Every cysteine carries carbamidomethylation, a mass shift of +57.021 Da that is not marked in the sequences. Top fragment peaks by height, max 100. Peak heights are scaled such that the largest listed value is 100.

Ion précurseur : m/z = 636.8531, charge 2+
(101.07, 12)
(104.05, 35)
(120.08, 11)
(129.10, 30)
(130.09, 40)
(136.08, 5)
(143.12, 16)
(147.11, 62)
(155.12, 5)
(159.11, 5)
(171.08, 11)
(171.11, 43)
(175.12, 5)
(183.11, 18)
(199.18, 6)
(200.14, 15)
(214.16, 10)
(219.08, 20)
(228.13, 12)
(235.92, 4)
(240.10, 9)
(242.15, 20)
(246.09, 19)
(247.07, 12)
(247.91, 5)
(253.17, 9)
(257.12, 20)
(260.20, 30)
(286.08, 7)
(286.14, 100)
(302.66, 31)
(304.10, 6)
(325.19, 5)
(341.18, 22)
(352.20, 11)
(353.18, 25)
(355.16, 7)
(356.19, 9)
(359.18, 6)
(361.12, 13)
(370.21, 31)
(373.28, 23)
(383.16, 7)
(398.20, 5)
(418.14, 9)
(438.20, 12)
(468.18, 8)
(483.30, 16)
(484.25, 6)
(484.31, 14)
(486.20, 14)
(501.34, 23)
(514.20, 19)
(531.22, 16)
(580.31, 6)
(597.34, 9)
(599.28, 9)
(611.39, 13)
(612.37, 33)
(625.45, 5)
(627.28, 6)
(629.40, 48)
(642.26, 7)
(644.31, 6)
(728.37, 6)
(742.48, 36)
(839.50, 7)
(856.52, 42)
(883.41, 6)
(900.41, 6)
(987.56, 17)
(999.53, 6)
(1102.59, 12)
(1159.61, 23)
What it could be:
1. LGDMNIQQLIK	almost certain
Mods: none
Theoretical neutral mass: 1271.6908 Da
Precursor error: +0.7 ppm
Bonds covered: 10 of 10
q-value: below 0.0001
Protein: Proteasome subunit alpha type (EmuJ_000196100, A0A087W0U1)
Residues: 181-191
Protein's organism: Echinococcus multilocularis
Marked peaks: 147.11 [y1] | 260.20 [y2] | 373.28 [y3] | 501.34 [y4] | 629.40 [y5] | 742.48 [y6] | 856.52 [y7] | 987.56 [y8] | 1102.59 [y9] | 1159.61 [y10] | 580.31 [y10++] | 171.11 [b2] | 286.14 [b3] | 531.22 [b5] | 129.10 [y1-H2O] | 130.09 [y1-NH3] | 484.31 [y4-NH3] | 612.37 [y5-NH3] | 839.50 [y7-NH3] | 514.20 [b5-NH3] | 627.28 [b6-NH3] | 143.12 [a2] | 200.14 [internal-NI-CO] | 214.16 [internal-IQ-CO] | 219.08 [internal-DM-CO] | 228.13 [internal-NI] | 242.15 [internal-IQ] | 246.09 [internal-MN] | 247.07 [internal-DM] | 257.12 [internal-QQ] | 304.10 [internal-GDM] | 356.19 [internal-NIQ] | 361.12 [internal-DMN] | 370.21 [internal-IQQ] | 418.14 [internal-GDMN] | 483.30 [internal-IQQL] | 101.07 [Q immonium] | 104.05 [M immonium]

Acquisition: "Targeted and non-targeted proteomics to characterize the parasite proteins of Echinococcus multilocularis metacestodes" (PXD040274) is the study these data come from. Material from Echinococcus multilocularis was analysed. The sample was digested using trypsin. These are HCD spectra.